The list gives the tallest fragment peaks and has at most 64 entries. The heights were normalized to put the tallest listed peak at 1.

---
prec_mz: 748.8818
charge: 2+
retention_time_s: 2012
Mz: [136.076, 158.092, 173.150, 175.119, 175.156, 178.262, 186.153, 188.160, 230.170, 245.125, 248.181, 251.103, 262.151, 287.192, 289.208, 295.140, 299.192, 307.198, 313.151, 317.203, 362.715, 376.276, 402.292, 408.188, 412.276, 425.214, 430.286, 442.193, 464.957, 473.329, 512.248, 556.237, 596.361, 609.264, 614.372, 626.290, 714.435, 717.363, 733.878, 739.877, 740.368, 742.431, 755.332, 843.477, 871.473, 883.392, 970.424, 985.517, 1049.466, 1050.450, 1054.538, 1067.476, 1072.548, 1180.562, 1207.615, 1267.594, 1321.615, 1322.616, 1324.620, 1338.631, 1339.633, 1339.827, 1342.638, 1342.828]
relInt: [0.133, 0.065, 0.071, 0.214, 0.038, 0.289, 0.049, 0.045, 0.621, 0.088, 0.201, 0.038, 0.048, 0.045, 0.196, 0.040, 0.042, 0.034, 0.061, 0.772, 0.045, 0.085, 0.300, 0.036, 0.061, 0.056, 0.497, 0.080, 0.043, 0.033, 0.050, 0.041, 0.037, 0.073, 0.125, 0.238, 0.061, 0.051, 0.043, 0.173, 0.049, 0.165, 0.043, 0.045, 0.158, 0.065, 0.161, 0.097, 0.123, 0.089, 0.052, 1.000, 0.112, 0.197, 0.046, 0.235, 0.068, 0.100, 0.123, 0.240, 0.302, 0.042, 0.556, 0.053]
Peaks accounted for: 175.119 (y1); 262.151 (y2); 425.214 (y3); 512.248 (y4); 626.290 (y5); 755.332 (y6); 883.392 (y7); 970.424 (y8); 1067.476 (y9); 1180.562 (y10); 317.203 (b1); 430.286 (b2); 614.372 (b4); 742.431 (b5); 871.473 (b6); 985.517 (b7); 1072.548 (b8); 158.092 (y1-NH3); 245.125 (y2-NH3); 408.188 (y3-NH3); 609.264 (y5-NH3); 1049.466 (y9-H2O); 1050.450 (y9-NH3); 412.276 (b2-H2O); 596.361 (b4-H2O); 1054.538 (b8-H2O); 289.208 (a1); 402.292 (a2); 714.435 (a5); 843.477 (a6); 739.877 (precursor-H2O²⁺); 740.368 (precursor-NH3²⁺); 251.103 (SY internal); 295.140 (PSQ-H2O internal); 313.151 (PSQ internal); 442.193 (PSQE internal); 556.237 (PSQEN internal); 136.076 (Imm-Y); 230.170 (intact tag)
Best candidate: [TMT6plex]-SLPSQENSYSR, probability 0.99
Mass error: +1.4 ppm | Matched intensity: 69% | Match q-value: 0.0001 | Neutral mass: 1495.749 Da

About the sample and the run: The sample was taken from Cricetulus griseus. Conditions of this sample: tmt channels: CHO-K1-IgG cells, CHL-YN-IgG cells, lung tissue (triplicates); fraction: 24. Digestion enzyme: trypsin. The peptide ions were fragmented by HCD; the mass spectrometer was Orbitrap Fusion Lumos.